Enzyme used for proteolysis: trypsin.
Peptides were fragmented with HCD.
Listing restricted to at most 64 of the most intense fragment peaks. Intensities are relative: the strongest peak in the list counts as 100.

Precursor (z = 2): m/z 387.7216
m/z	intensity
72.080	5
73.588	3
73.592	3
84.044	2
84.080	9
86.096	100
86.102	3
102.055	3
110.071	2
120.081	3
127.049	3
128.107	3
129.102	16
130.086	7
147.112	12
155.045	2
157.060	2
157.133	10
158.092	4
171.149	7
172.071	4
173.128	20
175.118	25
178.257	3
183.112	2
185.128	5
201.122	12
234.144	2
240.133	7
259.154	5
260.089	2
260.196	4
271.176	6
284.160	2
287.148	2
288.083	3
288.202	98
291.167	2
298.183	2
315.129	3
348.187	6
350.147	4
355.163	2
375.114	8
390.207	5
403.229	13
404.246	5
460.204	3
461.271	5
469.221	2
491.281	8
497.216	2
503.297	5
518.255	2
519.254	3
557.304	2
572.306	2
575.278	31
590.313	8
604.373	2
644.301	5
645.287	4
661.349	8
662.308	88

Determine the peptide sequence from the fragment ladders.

The precursor's neutral mass is 773.429 Da, given m/z 387.7216 and charge 2+.

y series, read from the C-terminus, starting from water plus a proton (19.018):
y1 147.112: +128.094 = K
y2 234.144: +87.032 = S
y3 291.167: +57.023 = G
y4 348.187: +57.020 = G
y5 461.271: +113.084 = L/I
y6 590.313: +129.042 = E
y7 661.349: +71.036 = A
Beyond the last y ion, up to the whole peptide (MH+): 113.09 = L/I

The peptide LAEIGGSK is the match, with a theoretical mass of 773.428 Da. The masses do not tell L from I, so that choice is not read from the ladders.

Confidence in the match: firm
Fragment annotation:
147.112,y1 +K
234.144,y2 +S
291.167,y3 +G
348.187,y4 +G
461.271,y5 +I
590.313,y6 +E
661.349,y7 +A
185.128,b2 +LA
129.102,y1-H2O
130.086,y1-NH3
572.306,y6-H2O
287.148,y6-NH3++
157.133,a2
84.044,imm E-H2O
84.080,imm K-NH3
86.096,imm L/I
102.055,imm E